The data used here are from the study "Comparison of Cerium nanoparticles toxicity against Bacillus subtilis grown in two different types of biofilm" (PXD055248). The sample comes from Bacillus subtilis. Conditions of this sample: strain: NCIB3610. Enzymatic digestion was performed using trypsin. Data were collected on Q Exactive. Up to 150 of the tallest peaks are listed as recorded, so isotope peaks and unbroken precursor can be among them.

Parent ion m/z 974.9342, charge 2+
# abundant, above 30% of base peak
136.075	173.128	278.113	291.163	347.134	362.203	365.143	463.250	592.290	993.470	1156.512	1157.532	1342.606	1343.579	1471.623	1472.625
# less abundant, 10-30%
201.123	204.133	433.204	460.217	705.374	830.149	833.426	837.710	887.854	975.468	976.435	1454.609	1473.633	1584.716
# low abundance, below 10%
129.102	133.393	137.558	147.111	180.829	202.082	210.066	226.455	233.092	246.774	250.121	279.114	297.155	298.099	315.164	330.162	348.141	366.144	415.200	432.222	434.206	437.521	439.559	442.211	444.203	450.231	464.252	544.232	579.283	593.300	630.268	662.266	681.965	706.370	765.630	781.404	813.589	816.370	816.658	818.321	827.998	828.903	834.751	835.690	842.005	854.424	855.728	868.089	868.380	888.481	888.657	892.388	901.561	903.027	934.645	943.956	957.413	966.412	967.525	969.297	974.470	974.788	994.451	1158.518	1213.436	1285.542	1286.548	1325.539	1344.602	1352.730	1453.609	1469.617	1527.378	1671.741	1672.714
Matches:
1. YNSIEGEYC[Carbamidomethyl]QIETASGK | 99%
Modified residues: carbamidomethylation on C9
Error: +0.9 ppm
Backbone bonds with an ion: 15 of 16
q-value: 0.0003
Protein's organism: Bacillus subtilis
Order not shown by the fragments: Y1-N2
What each peak is: 1342.606 y12, 1471.623 y13, 278.113 b2, 365.143 b3, 347.134 b3-H2O, 592.290 y6, 136.075 immonium Y, 1472.625 y13 13C, 1156.512 y10, 463.250 y5, 291.163 y3, 993.470 y9, 362.203 y4, 173.128 internal SI-CO, 705.374 y7, 460.217 b4-H2O, 201.123 internal SI, 204.133 y2, 1473.633 y13 13C2, 833.426 y8, 1584.716 y14, 1454.609 y13-NH3, 1286.548 y11 13C, 1285.542 y11, 1671.741 y15, 1453.609 y13-H2O, 330.162 internal SIE, 444.203 internal NSIE, 297.155 internal NSI-H2O, 1325.539 y12-NH3, 366.144 b3 13C, 129.102 y1-H2O, 250.121 a2, 147.111 y1, 464.252 y5 13C, 279.114 b2 13C, 202.082 internal NS, 966.412 parent-NH3 2+, 315.164 internal NSI